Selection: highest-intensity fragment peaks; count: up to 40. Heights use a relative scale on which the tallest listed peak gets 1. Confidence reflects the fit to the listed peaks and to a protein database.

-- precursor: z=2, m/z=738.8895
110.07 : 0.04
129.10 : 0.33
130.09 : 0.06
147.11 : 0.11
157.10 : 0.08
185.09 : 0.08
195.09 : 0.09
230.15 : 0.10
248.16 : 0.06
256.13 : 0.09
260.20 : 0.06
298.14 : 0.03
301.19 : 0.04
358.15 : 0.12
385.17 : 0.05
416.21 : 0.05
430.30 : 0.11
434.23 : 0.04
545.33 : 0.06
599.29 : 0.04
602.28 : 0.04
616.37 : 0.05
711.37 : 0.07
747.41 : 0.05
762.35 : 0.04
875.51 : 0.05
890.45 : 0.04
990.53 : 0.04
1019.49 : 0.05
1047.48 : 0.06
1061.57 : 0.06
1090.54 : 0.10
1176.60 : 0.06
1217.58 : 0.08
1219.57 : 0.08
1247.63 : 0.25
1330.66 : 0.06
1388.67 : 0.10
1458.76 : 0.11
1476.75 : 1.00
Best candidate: TKADADKMAN[Deamidated]GLIK [0.99]
Modifications: deamidation on N10
Formula: C62H109N17O22S
Theoretical neutral mass: 1475.7654 Da
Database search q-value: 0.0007
Protein match: Elongation factor G, chloroplastic (LOC100820968, A0A0Q3E7E5)
Residues: 488-501
Taxon: Brachypodium distachyon
Observed mass: 1475.764 Da
Order taken from the database: T1-K2, G11-L12
Assignments:
110.07 : 0.04 "?"
129.10 : 0.33 "y1-H2O"
130.09 : 0.06 "y1-NH3"
147.11 : 0.11 "y1"
157.10 : 0.08 "?"
185.09 : 0.08 "?"
195.09 : 0.09 "?"
230.15 : 0.10 "b2"
248.16 : 0.06 "?"
256.13 : 0.09 "?"
260.20 : 0.06 "y2"
298.14 : 0.03 "?"
301.19 : 0.04 "b3"
358.15 : 0.12 "?"
385.17 : 0.05 "?"
416.21 : 0.05 "b4"
430.30 : 0.11 "y4"
434.23 : 0.04 "?"
545.33 : 0.06 "y5"
599.29 : 0.04 "?"
602.28 : 0.04 "b6"
616.37 : 0.05 "y6"
711.37 : 0.07 "?"
747.41 : 0.05 "y7"
762.35 : 0.04 "?"
875.51 : 0.05 "y8"
890.45 : 0.04 "?"
990.53 : 0.04 "y9"
1019.49 : 0.05 "?"
1047.48 : 0.06 "b10"
1061.57 : 0.06 "y10"
1090.54 : 0.10 "?"
1176.60 : 0.06 "y11"
1217.58 : 0.08 "b12"
1219.57 : 0.08 "?"
1247.63 : 0.25 "y12"
1330.66 : 0.06 "b13"
1388.67 : 0.10 "?"
1458.76 : 0.11 "?"
1476.75 : 1.00 "?"

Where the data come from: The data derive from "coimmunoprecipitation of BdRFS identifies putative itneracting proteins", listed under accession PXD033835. Species sampled: Brachypodium distachyon. Experimental condition: material: leaf; health: healthy; extract: co-immunoprecipitation eluate, in-gel trypsin digest. The peptides result from digestion with trypsin. Run on Q Exactive HF. Where isotope peaks gave a fragment's charge, it was converted to its singly charged m/z.